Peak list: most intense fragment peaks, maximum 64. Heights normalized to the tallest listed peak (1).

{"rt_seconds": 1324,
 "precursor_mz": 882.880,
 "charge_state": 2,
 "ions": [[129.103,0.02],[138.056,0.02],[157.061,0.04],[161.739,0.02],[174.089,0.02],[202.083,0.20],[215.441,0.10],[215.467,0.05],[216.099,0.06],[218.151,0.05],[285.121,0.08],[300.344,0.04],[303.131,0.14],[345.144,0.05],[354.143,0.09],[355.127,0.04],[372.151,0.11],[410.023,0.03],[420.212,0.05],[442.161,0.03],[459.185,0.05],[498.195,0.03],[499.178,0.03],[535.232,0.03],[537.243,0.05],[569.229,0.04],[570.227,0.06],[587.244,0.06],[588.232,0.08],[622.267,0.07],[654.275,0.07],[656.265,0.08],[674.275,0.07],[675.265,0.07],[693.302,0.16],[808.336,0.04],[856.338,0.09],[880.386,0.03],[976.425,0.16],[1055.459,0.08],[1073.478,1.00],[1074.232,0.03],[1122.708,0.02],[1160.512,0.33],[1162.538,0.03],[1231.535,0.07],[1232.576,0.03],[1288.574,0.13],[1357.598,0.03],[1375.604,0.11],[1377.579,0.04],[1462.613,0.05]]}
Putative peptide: SNTSSGASPPADASDSDAK
Match confidence: 0.99
Competing matches: none close
Modified residues: none | Monoisotopic mass: 1763.7446 Da | Bond coverage: 12 of 18 | Protein: Merozoite surface protein 1 (MSP1, Q8I0U8) | Position in protein: 120-138 | Observed mass: 1763.745 Da | Order not fixed by the main ion series: S1-N2, G6-A7, P10-A11, S14-D15, S16-D17, A18-K19
Identified fragments: 129.103 y1-H2O; 174.089 a2; 202.083 b2; 216.099 internal NT; 218.151 y2; 285.121 b3-H2O; 303.131 b3; 345.144 internal ADAS; 372.151 b4-H2O; 420.212 y4; 459.185 b5-H2O; 537.243 y11^2; 587.244 b7-H2O; 588.232 b7-NH3; 622.267 y6; 674.275 b8-H2O; 675.265 b8-NH3; 693.302 y7; 808.336 y8; 976.425 y10; 1055.459 y11-H2O; 1073.478 y11; 1160.512 y12; 1288.574 y14; 1357.598 y15-H2O; 1375.604 y15

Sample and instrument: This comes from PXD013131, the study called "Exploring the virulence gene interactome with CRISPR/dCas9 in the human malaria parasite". The biological material was derived from Plasmodium falciparum 3D7. Conditions of this sample: strain: 3D7. Enzymatic digestion was performed using trypsin. The peptide ions were fragmented by HCD; the mass spectrometer was Q Exactive HF-X.